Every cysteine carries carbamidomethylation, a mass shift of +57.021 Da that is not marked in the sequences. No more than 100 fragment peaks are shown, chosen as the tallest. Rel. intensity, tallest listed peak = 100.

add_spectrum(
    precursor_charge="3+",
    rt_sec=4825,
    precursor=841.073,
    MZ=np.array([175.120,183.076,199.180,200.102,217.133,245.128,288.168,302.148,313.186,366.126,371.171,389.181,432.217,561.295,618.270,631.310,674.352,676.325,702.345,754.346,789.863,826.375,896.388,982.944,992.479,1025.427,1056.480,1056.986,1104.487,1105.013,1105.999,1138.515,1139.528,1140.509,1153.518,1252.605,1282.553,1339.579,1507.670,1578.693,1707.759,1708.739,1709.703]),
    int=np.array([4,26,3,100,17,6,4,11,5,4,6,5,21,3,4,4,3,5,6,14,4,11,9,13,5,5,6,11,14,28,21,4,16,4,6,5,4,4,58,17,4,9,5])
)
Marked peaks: 175.120 y_1 +R, 432.217 y_3 +QE, 618.270 y_5 +AD, 896.388 y_7 +FM, 1025.427 y_8 +E, 1153.518 y_9 +K, 1282.553 y_10 +E, 1339.579 y_11 +G, 1507.670 y_13 +PA, 754.346 y_13++, 1578.693 y_14 +A, 789.863 y_14++, 1707.759 y_15 +E, 982.944 y_18++ +GSI, 1056.480 y_19++ +F, 1105.013 y_20++ +P, 200.102 b_2 +AQ, 313.186 b_3 +I, 183.076 b_2-NH3, 217.133 int. PF-CO, 245.128 int. PF, 302.148 int. PFG, 389.181 int. PFGS, 1056.986 y_19++ isotope
Proposed sequence: AQIPFGSIEAPAGEKEFMADQER 0.99
Mods: none
Elemental formula: C110H169N29O37S
Explained intensity: 74%
Cleavages seen: 15 of 22
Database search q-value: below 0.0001
Observed mass: 2520.197 Da
Residues the ladder does not order: A1-Q2, G6-I8, P11-A12, F17-M18, A19-D20, Q21-E22

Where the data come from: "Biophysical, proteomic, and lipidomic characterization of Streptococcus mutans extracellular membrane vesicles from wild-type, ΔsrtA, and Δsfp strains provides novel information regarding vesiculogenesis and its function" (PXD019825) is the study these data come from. Sample source (organism): Streptococcus mutans serotype C. Conditions of this sample: material: cytoplasmic membrane; medium: Terleckyj defined medium; genotype: srtA deletion. The peptides come from proteins digested with trypsin. The instrument used was Q Exactive HF.